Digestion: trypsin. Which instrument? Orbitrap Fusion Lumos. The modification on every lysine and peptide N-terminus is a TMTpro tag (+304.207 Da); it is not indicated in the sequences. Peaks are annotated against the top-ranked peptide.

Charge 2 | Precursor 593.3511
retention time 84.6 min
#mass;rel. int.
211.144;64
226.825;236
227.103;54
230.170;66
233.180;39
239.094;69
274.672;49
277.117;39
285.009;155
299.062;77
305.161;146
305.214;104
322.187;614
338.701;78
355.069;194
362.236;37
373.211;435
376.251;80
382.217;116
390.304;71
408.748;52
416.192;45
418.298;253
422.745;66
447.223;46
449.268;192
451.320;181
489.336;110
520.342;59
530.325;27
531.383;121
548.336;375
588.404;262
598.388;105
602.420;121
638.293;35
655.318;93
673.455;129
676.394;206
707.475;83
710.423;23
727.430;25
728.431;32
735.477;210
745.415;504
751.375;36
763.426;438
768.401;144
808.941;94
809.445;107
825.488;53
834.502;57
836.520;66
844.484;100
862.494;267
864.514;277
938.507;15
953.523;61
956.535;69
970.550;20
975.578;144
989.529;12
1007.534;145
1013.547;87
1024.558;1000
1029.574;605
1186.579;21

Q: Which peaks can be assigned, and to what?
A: 322.187 [y2]; 655.318 [y5]; 768.401 [y6]; 418.298 [b1]; 531.383 [b2]; 588.404 [b3]; 735.477 [b4]; 864.514 [b5]; 305.161 [y2-17]; 638.293 [y5-17]; 751.375 [y6-17]; 390.304 [a1]; 707.475 [a4]; 836.520 [a5]; 447.223 [int. LGFE]; 305.214 [whole tag]

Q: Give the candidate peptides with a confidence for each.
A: LLGFEFR
Conf.: fairly high
Other possibilities: none

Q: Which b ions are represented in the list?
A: b1, b2, b3, b4 and b5.

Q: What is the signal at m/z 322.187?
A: The m/z 322.187 peak is y2, meaning the last 2 residues (FR), charge 1+.